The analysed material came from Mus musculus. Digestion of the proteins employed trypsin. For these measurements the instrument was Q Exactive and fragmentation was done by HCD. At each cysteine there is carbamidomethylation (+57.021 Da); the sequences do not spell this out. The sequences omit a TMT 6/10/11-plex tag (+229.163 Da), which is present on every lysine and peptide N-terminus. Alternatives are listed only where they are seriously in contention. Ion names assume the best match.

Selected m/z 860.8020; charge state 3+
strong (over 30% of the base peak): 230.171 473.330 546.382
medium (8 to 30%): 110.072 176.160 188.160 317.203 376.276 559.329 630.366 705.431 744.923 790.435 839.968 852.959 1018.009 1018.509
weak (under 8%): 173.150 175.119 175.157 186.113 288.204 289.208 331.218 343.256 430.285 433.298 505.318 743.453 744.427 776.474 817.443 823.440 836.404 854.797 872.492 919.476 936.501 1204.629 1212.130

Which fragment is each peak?
230.17 (intact tag), 546.38 (y3), 559.33 (b3), 630.37 (b4), 1018.51 (b14²⁺ M+1), 317.20 (b1), 1018.01 (b14²⁺), 790.44 (y10²⁺), 744.92 (b9²⁺ M+1), 872.49 (b6), 430.29 (b2), 743.45 (b5), 744.43 (b9²⁺), 289.21 (a1), 854.80 (precursor-H2O³⁺)

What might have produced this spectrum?
* SLEAIEEKESSEEN[Deamidated]GKL, confident, 98%

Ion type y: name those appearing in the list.
y3 and y10.

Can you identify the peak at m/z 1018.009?
The ion observed at m/z 1018.009 is b14²⁺. It represents the first 14 residues (SLEAIEEKESSEEN), charge 2+.